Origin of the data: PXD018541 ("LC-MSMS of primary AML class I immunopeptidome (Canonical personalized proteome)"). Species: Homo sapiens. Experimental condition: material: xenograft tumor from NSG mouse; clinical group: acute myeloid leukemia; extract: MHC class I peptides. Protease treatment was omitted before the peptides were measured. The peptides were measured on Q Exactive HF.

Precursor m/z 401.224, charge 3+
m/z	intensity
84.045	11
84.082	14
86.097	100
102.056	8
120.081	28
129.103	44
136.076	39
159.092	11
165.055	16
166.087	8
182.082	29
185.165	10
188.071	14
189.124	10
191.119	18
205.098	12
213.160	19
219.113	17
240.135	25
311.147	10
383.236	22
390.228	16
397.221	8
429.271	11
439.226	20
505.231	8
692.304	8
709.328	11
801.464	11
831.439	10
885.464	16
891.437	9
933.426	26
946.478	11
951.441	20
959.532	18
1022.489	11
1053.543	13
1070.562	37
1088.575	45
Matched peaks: 205.098 y1, 831.439 y6, 959.532 y7, 1088.575 y8, 1070.562 y8-H2O, 84.045 imm(E-H2O), 84.082 imm(K-NH3), 86.097 imm(L/I), 102.056 imm(E), 159.092 imm(W)
Ranking:
* IEKEIQQKW | high
Mods: none
Monoisotopic mass: 1200.6503 Da
Share of listed intensity explained: 34%
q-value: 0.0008
From protein: Leucine--tRNA ligase, cytoplasmic (LARS1, Q9P2J5)
Residues: 16-24
Organism: Homo sapiens
Order not shown by the fragments: E4-K8